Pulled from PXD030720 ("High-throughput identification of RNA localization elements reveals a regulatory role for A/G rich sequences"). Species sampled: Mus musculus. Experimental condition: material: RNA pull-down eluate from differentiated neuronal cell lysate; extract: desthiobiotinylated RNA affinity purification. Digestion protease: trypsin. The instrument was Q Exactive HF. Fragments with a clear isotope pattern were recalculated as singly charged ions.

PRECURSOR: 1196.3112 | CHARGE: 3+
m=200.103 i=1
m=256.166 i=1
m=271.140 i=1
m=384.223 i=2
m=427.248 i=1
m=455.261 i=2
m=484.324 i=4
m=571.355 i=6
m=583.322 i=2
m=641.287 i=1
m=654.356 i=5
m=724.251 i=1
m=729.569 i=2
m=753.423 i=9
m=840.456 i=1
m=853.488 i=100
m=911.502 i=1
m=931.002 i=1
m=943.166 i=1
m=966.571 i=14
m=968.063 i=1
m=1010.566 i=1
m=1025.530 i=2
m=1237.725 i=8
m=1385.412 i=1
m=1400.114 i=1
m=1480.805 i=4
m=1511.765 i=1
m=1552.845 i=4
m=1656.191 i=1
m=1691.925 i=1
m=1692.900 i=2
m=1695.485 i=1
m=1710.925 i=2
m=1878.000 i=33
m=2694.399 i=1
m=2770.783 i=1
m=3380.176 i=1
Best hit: AQAALQAVSAVQSGNLSLPGATANEGTLLPGQSPVLR 90%
Elemental formula: C154H260N46O52 | Calculated mass: 3585.9115 Da | Precursor error: +0.1 ppm | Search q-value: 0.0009 | Protein: Polypyrimidine tract-binding protein 3 (Ptbp3, Q8BHD7) | Position in protein: 118-154 | Neutral mass: 3585.912 Da | Stretches of unproven order: A1-Q2, A4-L5, Q12-L18, P19-A23, N24-E25, G26-L28, P30-Q32, P34-R37
Ion assignments: [(200.103, "b_2"), (256.166, "AAL internal"), (271.140, "b_3"), (384.223, "QAAL internal"), (427.248, "y_8²⁺"), (455.261, "b_5"), (484.324, "y_4"), (571.355, "y_5"), (583.322, "b_6"), (654.356, "b_7"), (753.423, "b_8"), (840.456, "b_9"), (853.488, "y_8"), (911.502, "b_10"), (931.002, "y_19-NH3²⁺"), (966.571, "y_9"), (1010.566, "b_11"), (1237.725, "y_12"), (1480.805, "y_14"), (1692.900, "b_18-NH3"), (1878.000, "y_19")]